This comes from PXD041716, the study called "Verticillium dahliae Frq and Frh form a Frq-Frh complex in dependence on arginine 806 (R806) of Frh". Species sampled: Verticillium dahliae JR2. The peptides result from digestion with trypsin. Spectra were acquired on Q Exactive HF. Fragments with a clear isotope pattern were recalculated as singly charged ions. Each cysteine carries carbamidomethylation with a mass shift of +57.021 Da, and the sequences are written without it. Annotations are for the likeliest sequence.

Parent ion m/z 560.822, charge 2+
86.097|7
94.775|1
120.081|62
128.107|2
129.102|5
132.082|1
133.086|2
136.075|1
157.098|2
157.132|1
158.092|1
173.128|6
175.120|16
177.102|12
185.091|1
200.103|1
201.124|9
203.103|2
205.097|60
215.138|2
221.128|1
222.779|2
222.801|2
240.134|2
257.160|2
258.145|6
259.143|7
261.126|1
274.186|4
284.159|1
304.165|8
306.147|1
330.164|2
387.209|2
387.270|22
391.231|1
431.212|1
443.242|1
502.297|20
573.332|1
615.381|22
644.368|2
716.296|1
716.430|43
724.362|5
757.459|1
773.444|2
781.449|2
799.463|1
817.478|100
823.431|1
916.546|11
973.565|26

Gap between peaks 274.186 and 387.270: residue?
Observed 113.084, residue mass 113.084, matched to leucine or isoleucine (L/I).

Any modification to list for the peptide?
Nope.

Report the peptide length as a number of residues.
Residues: 10.

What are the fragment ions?
175.120: y1
274.186: y2
387.270: y3
502.297: y4
615.381: y5
716.430: y6
817.478: y7
916.546: y8
973.565: y9
205.097: b2
304.165: b3
158.092: y1-17
257.160: y2-17
799.463: y7-18
177.102: a2
129.102: int GV-28
157.098: int GV
173.128: int VT-28
185.091: int TT-18
201.124: int VT
203.103: int TT
215.138: int TL
240.134: int GVT-18
258.145: int GVT
330.164: int TLD
431.212: int TTLD
86.097: imm(L/I)
120.081: imm(F)

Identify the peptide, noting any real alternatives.
FGVTTLDIVR [near certain, 99%]

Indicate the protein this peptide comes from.
Malate dehydrogenase (VDGE_06317, A0A444RRG8), residues 203 to 212 (not unique: other genes encoding it, 1).

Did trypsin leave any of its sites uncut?
There are none.